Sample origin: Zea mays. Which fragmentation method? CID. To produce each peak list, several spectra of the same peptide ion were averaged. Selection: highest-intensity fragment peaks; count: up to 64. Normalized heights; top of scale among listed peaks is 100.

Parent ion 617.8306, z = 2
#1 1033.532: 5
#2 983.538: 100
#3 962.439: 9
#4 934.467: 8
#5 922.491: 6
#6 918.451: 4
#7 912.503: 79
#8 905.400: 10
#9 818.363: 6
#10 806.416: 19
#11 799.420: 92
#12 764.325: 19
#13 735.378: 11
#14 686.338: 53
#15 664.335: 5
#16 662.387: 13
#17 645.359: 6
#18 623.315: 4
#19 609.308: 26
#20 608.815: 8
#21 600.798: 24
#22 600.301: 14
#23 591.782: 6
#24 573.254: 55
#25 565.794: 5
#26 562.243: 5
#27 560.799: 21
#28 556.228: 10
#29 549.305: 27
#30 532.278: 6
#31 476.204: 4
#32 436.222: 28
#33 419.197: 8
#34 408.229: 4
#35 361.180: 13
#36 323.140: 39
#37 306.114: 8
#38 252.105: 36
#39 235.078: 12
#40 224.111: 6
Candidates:
1. NHAIILPDADR, probability 99%
Monoisotopic mass: 1233.6466 Da | Matched intensity: 80% | Cleavages seen: 8 of 10
Fragment annotation: y3 (361.18) | y4 (476.20) | y5 (573.25) | y6 (686.34) | y7 (799.42) | y8 (912.50) | y9 (983.54) | y10++ (560.80) | b2 (252.11) | b3 (323.14) | b4 (436.22) | b5 (549.31) | b6 (662.39) | y5-NH3 (556.23) | b2-NH3 (235.08) | b3-NH3 (306.11) | b4-NH3 (419.20) | b5-NH3 (532.28) | b6-NH3 (645.36) | a2 (224.11) | a4 (408.23) | precursor-H2O++ (608.82) | precursor-NH3++ (609.31)